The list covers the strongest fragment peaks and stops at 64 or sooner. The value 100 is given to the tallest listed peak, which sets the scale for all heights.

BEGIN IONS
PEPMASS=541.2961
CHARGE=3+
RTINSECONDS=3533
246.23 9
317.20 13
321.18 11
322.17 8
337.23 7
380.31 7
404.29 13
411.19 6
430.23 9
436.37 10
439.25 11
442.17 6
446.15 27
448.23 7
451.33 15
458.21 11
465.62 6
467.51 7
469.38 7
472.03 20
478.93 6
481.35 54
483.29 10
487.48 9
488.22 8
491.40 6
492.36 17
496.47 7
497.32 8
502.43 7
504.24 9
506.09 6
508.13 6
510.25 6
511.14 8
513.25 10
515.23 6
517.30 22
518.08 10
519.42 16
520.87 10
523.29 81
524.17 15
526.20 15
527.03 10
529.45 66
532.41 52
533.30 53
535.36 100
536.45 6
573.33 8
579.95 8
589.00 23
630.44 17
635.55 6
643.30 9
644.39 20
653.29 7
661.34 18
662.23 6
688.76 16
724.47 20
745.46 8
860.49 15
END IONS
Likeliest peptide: [TMTpro]-VLLDDTQSEAAR, 99%
Modified residues: a TMTpro tag on the N-terminus | Molecular formula: C62[13C]7H117N17[15N]2O25 | Precursor error: +1.3 ppm | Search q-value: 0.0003 | Source protein: Golgin subfamily B member 1 (GOLGB1, Q14789) | Position in protein: 2082-2093 | Taxon: Homo sapiens | Measured neutral mass: 1620.866 Da
Labelled peaks: 246.23 [y2] | 317.20 [y3] | 404.29 [b1] | 439.25 [y8(2+)] | 446.15 [y4] | 481.35 [b6(2+)] | 515.23 [y5-H2O] | 517.30 [b2] | 533.30 [y5] | 535.36 [precursor-H2O(3+)] | 579.95 [b8-H2O(2+)] | 589.00 [b8(2+)] | 630.44 [b3] | 644.39 [b9-H2O(2+) or y6-NH3] | 661.34 [y6] | 662.23 [y6 13C] | 724.47 [b11(2+)] | 745.46 [b4] | 860.49 [b5]

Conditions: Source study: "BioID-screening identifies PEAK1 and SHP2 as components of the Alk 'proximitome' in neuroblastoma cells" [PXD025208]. Source organism: Homo sapiens. The proteins were cleaved with trypsin. Instrument used: Orbitrap Fusion Lumos. Fragmentation used: CID. Fragment m/z values are accurate only to about 0.5.